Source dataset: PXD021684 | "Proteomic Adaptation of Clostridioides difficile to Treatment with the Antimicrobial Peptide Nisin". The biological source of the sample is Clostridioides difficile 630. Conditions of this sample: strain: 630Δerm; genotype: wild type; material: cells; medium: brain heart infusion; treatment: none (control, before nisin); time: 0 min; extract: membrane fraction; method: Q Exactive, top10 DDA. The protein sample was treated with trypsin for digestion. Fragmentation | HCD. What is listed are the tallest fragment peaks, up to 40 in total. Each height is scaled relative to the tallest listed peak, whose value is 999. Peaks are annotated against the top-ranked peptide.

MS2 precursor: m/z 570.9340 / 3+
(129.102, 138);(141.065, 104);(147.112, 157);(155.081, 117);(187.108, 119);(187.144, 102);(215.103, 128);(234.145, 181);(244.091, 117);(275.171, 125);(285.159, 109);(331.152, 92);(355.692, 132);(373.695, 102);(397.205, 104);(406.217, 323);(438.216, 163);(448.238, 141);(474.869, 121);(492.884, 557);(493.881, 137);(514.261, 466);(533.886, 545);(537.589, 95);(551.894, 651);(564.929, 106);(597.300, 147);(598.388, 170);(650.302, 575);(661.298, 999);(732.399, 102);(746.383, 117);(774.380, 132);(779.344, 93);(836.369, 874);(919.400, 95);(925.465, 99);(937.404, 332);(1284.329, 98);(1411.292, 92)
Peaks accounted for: 129.102 (y1-H2O), 147.112 (y1), 187.108 (internal VS), 215.103 (internal DV), 234.145 (y2), 331.152 (b5^2), 438.216 (b7^2), 448.238 (y4), 514.261 (b4), 564.929 (prec-H2O^3), 597.300 (b5-CH4SO), 650.302 (y6), 661.298 (b5), 746.383 (a6), 774.380 (b6), 779.344 (y7), 836.369 (y8), 919.400 (y9-H2O), 937.404 (y9)
Candidate sequences: {"IREDM(+15.99)LTGESDDVSK": "99%"}
Mods: oxidation on M5; Cleavages seen: 9 of 14; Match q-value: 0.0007; Organism: Clostridioides difficile; Observed mass: 1709.780 Da; Residues whose order the peaks leave open: I1-D4, S10-D11, D12-V13